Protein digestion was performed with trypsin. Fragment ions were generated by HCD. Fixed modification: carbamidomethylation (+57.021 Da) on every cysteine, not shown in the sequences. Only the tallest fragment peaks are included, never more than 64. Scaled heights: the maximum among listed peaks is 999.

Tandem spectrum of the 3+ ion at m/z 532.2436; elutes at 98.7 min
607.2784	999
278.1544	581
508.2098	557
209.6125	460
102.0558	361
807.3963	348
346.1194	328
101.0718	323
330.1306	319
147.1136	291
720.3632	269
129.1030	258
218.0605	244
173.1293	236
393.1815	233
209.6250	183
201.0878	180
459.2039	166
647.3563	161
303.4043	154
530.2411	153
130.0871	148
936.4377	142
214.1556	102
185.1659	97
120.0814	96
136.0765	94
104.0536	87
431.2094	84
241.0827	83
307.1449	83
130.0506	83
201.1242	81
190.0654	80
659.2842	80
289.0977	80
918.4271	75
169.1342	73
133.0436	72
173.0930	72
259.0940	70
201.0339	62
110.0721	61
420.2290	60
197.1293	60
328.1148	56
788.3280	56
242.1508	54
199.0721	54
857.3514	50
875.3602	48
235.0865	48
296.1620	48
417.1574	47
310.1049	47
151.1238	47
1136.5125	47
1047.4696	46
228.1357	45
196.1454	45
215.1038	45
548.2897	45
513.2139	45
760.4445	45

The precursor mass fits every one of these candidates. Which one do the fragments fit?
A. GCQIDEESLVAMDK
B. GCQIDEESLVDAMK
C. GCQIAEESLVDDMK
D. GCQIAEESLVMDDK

GCQIAEESLVDDMK, listed as C.

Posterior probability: 99%
What each peak is: y1 +K (147.1136); y2 +M (278.1544); y3 +D (393.1815); y4 +D (508.2098); y5 +V (607.2784); y6 +L (720.3632); y7 +S (807.3963); y8 +E (936.4377); y10 +AE (1136.5125); b2 +GC (218.0605); b3 +Q (346.1194); b4 +I (459.2039); b5 +A (530.2411); b6 +E (659.2842); b7 +E (788.3280); b8 +S (875.3602); y1-H2O (129.1030); y1-NH3 (130.0871); y8-H2O (918.4271); y9-H2O (1047.4696); b5-NH3 (513.2139); b8-H2O (857.3514); a2 (190.0654); a4 (431.2094); AE-CO internal (173.0930); SL-CO internal (173.1293); AE internal (201.0878); SL internal (201.1242); QI-CO internal (214.1556); VD internal (215.1038); EE-H2O internal (241.0827); QI internal (242.1508); EE internal (259.0940); CQ internal (289.0977); AEE internal (330.1306); immonium Q (101.0718); immonium E (102.0558); immonium M (104.0536); immonium C(cam) (133.0436)